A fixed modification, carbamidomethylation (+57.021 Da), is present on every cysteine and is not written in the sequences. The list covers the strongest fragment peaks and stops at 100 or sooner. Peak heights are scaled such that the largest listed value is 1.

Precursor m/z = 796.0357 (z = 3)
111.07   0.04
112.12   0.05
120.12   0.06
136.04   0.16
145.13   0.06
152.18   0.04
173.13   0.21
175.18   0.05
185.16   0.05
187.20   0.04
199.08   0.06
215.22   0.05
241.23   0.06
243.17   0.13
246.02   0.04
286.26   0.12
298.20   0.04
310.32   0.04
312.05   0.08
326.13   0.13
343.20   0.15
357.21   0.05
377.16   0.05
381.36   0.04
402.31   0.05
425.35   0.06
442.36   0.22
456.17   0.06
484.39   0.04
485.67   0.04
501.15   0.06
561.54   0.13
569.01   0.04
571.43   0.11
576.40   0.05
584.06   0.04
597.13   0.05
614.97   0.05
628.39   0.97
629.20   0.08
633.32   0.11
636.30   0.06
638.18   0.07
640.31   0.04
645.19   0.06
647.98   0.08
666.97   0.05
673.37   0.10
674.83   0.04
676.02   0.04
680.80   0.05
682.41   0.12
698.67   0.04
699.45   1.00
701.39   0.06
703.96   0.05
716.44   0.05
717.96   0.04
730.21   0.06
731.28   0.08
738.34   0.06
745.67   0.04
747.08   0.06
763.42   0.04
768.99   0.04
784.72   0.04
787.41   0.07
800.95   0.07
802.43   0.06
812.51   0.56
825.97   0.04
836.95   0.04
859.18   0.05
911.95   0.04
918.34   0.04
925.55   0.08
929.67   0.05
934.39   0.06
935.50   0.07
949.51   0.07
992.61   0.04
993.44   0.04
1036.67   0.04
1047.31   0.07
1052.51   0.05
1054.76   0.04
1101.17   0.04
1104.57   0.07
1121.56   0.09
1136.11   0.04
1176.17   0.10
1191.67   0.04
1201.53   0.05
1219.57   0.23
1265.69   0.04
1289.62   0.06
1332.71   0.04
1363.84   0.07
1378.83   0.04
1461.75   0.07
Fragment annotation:
175.18 y1
343.20 y3
442.36 y4
699.45 y7
812.51 y8
925.55 y9
1054.76 y10
173.13 b2
286.26 b3
484.39 b5
1219.57 b12
1332.71 b13
1461.75 b14
731.28 b14^2
425.35 y4-17
1036.67 y10-18
935.50 b10-98
1121.56 b12-98
561.54 b12-98^2
145.13 a2
571.43 y5 or b6
628.39 y6 or b7
682.41 y7-17 or b14-98^2
Ranking:
1. TALPTSGS(+79.97)S(+79.97)AGELELLAGEVPAR (50%)
2. TALPT(+79.97)S(+79.97)GSSAGELELLAGEVPAR (20%)
3. TALPTS(+79.97)GSS(+79.97)AGELELLAGEVPAR (10%)
4. TALPTS(+79.97)GS(+79.97)SAGELELLAGEVPAR (5%)
Source protein: Epsin-1 (EPN1, Q9Y6I3)
Protein positions: 412-434

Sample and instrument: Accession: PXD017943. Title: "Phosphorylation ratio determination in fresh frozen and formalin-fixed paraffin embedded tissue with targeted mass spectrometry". Source species: Homo sapiens. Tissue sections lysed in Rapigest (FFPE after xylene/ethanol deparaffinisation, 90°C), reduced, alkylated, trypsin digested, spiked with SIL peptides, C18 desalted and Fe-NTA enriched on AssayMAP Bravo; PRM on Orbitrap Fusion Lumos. Experimental condition: material: fresh frozen brain tissue; clinical group: glioblastoma multiforme. Source instrument: Orbitrap Fusion Lumos. Fragment m/z values are accurate only to about 0.5.